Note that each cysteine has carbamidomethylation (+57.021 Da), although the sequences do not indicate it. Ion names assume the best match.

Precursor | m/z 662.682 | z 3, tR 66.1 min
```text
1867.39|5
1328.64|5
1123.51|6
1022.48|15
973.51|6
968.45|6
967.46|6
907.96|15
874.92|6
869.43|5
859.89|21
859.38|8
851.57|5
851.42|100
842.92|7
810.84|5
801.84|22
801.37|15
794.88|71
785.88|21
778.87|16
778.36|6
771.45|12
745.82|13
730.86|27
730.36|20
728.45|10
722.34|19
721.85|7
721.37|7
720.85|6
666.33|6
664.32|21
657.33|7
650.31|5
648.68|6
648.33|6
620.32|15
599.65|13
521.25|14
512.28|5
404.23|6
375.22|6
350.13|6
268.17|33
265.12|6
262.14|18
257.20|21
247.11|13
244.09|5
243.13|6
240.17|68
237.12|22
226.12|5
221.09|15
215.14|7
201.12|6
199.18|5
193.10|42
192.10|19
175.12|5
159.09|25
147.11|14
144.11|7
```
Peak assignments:
147.11 → y1
262.14 → y2
375.22 → y3
512.28 → y4
666.33 → y10++
730.36 → y11++
794.88 → y12++
851.42 → y13++
907.96 → y14++
657.33 → y10-H2O++
721.85 → y11-NH3++
785.88 → y12-H2O++
842.92 → y13-NH3++
268.17 → b2-NH3
144.11 → a1
257.20 → a2
730.86 → y11++ 13C
What it could be:
* (+43.01)-KLIEQYELREEHIDK [0.99]
Mods: carbamylation on the N-terminus; Elemental formula: C87H140N24O29; Monoisotopic mass: 1985.0218 Da; Share of listed intensity explained: 41%; Protein's organism: Homo sapiens; Measured neutral mass: 1985.024 Da

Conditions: The sample originates from Homo sapiens. Recorded for this sample: strain: LoVo. Enzyme used for proteolysis: trypsin. Ion dissociation was performed by HCD.